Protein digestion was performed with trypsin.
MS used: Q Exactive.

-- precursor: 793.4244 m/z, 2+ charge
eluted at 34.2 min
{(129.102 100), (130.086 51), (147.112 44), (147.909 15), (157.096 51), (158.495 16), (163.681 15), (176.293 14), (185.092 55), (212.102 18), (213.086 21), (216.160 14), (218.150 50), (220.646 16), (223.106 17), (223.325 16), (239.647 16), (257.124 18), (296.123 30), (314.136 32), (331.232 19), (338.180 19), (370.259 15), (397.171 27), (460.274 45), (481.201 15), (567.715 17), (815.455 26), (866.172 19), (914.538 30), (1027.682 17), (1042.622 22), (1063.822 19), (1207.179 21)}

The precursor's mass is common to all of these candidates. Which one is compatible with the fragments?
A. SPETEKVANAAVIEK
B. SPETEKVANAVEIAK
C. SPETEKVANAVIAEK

Result: B, SPETEKVANAVEIAK. Per candidate, the matched b and y ions number 6 for A, 9 for B and 7 for C.

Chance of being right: 99%
Identified fragments:
129.102 y1-18
185.092 b2
157.096 a2
130.086 y1-17
218.150 y2
460.274 y4
147.112 y1
314.136 b3
296.123 b3-18
914.538 y9
397.171 b4-18
815.455 y8
1042.622 y10
331.232 y3
257.124 internal-ANA